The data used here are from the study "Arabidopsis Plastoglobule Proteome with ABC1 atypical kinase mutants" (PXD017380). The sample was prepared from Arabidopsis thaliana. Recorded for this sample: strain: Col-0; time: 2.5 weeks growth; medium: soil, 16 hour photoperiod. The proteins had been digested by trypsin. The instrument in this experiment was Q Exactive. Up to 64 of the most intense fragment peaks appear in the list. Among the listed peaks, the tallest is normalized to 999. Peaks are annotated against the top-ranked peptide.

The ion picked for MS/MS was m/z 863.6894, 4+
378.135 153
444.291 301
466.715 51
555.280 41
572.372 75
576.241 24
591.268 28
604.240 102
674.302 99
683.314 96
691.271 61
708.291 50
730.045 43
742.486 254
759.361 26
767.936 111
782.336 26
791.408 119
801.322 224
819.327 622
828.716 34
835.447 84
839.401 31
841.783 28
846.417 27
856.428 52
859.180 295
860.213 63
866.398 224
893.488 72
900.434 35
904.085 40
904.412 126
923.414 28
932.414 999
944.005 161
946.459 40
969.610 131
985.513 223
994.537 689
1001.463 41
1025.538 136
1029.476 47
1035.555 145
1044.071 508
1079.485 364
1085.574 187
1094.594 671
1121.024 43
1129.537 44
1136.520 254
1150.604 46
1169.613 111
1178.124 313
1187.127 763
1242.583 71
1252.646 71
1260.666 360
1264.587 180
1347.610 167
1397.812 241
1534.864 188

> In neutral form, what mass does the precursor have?
The calculation (m/z − 1.00728) × 4 returns 3450.728 Da.

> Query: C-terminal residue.
Lysine [K].

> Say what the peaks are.
y5 = 572.372 | y7 = 742.486 | y9 = 969.610 | y13 = 1397.812 | y14 = 1534.864 | y14 2+ = 767.936 | y16 2+ = 893.488 | y17 2+ = 944.005 | y18 2+ = 994.537 | y19 2+ = 1044.071 | y20 2+ = 1094.594 | y22 2+ = 1187.127 | y23 2+ = 1260.666 | y28 3+ = 1025.538 | b5 = 604.240 | b6 = 691.271 | b7 = 819.327 | b8 = 932.414 | b8 2+ = 466.715 | b9 = 1079.485 | b12 2+ = 683.314 | b23 3+ = 866.398 | b24 3+ = 904.085 | y19-NH3 2+ = 1035.555 | y22-H2O 2+ = 1178.124 | b7-H2O = 801.322 | b12-H2O = 1347.610 | b12-H2O 2+ = 674.302 | a5 = 576.241 | parent-H2O 4+ = 859.180 | internal-PESQI = 555.280

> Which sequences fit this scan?
[Gln->pyro-Glu]-QEHPESQIFGQTVTTNHHGELENLGIKPSLK [0.99]

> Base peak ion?
The peak at m/z 932.414 is b8: the first 8 residues (QEHPESQI), charge 1+.

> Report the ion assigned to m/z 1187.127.
mz=1187.127; ion=y22 2+; description=the last 22 residues (GQTVTTNHHGELENLGIKPSLK), charge 2+

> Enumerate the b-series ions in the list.
b5, b6, b7, b8, b9, b12, b23 and b24.